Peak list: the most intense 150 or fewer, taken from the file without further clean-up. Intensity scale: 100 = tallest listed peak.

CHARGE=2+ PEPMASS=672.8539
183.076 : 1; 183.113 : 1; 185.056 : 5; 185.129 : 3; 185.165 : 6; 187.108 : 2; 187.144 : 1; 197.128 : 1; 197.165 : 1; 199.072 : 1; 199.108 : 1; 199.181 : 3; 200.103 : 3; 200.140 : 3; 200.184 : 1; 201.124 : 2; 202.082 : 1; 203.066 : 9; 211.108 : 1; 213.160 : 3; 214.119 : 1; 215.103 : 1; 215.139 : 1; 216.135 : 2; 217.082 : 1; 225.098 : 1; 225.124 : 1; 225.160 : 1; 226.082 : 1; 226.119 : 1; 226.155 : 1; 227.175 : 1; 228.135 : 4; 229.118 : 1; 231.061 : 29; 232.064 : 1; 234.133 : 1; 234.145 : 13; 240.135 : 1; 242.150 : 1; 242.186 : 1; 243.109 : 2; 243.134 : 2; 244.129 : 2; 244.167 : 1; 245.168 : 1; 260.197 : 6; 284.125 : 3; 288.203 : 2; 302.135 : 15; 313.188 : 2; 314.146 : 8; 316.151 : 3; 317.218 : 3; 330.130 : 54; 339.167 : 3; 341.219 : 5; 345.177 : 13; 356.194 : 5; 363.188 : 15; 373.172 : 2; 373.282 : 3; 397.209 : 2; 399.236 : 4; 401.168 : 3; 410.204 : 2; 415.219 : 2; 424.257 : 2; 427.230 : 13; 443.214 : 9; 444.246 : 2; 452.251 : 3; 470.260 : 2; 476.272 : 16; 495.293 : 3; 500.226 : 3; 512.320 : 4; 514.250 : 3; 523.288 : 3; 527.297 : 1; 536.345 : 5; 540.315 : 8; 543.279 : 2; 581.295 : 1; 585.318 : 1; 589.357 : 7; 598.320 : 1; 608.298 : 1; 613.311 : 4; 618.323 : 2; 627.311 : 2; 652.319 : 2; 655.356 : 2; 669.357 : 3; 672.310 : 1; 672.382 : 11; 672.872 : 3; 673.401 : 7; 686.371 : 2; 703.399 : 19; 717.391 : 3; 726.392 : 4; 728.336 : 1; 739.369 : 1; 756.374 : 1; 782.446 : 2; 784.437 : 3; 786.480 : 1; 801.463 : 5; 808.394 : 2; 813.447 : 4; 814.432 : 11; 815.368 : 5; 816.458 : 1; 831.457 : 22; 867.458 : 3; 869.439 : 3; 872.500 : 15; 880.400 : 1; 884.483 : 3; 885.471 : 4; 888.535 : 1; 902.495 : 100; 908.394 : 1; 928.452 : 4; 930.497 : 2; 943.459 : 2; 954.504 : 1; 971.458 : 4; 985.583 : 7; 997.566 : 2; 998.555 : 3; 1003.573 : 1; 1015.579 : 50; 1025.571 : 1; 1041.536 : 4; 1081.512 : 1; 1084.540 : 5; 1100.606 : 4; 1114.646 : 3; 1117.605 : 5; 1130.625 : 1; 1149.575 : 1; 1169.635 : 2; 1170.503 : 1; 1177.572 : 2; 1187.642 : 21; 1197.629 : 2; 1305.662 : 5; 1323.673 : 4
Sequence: DDVIAQNLIESK
How sure: 0.99
Molecular formula: C57H97N15O22; Intensity explained: 65%; Backbone bonds with an ion: 9 of 11; From protein: Coatomer subunit gamma (SEC21, P32074); Location: 563-574; Protein's organism: Saccharomyces cerevisiae; Precursor neutral mass: 1343.693 Da; Residues the ladder does not order: S11-K12
Labelled peaks:
* 185.13 = internal-IA
* 185.17 = internal-VI-CO
* 187.11 = internal-DV-CO
* 199.07 = internal-ES-H2O
* 199.18 = internal-LI-CO
* 200.10 = internal-AQ
* 200.14 = internal-NL-CO
* 200.18 = internal-LI-CO M+1
* 203.07 = a2
* 213.16 = internal-VI
* 215.10 = internal-DV
* 215.14 = internal-IE-CO
* 216.14 = y2-H2O
* 217.08 = internal-ES
* 225.12 = internal-IE-H2O
* 227.18 = internal-LI
* 228.14 = internal-NL
* 231.06 = b2
* 232.06 = b2 M+1
* 234.15 = y2
* 243.11 = internal-QN
* 243.13 = internal-IE
* 302.14 = a3
* 313.19 = internal-IAQ
* 314.15 = internal-AQN
* 330.13 = b3
* 341.22 = internal-NLI
* 345.18 = y3-H2O
* 356.19 = internal-QNL
* 363.19 = y3
* 415.22 = a4
* 427.23 = internal-IAQN
* 443.21 = b4
* 470.26 = internal-NLIE
* 476.27 = y4
* 514.25 = b5
* 589.36 = y5
* 686.37 = y6-NH3
* 703.40 = y6
* 813.45 = y7-H2O
* 814.43 = y7-NH3
* 831.46 = y7
* 869.44 = b8
* 884.48 = y8-H2O
* 885.47 = y8-NH3
* 902.50 = y8
* 997.57 = y9-H2O
* 998.56 = y9-NH3
* 1015.58 = y9
* 1114.65 = y10

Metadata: The specimen is from Saccharomyces cerevisiae. Sample details: material: affinity pull-down eluate. The sample was digested using trypsin. The experiment used Orbitrap Fusion Lumos as its mass spectrometer. Where isotope peaks gave a fragment's charge, it was converted to its singly charged m/z.